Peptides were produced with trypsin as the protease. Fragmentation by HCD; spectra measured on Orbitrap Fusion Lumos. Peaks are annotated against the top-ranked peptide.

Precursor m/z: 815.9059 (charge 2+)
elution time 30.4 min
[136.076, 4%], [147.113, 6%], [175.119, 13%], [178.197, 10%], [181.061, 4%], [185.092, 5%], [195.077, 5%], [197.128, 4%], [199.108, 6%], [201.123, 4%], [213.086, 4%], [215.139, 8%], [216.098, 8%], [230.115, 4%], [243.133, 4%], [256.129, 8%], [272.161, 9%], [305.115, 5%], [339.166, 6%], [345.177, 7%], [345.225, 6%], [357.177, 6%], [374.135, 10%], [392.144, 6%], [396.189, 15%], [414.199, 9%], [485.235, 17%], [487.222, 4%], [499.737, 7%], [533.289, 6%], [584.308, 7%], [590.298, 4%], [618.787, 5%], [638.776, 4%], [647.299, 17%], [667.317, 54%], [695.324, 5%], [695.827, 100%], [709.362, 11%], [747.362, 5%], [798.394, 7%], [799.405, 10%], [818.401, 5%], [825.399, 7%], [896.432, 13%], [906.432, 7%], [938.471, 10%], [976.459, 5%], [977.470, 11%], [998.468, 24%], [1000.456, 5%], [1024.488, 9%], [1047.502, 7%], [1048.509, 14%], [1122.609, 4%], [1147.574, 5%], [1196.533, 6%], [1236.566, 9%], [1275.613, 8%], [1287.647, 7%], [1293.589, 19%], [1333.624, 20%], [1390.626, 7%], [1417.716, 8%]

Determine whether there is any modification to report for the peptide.
Yes, modified as follows: acetylation on the N-terminus.

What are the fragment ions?
147.11	y1 +K
747.36	y8
818.40	y9 +A
1047.50	y12 +AAS
185.09	b2 +[Acetyl]-AA
256.13	b3 +A
357.18	b4 +T
414.20	b5 +G
485.24	b6 +A
584.31	b7 +V
339.17	b4-H2O
396.19	b5-H2O

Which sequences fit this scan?
#1 [Acetyl]-AAATGAVAASAASGQAEGK - 99%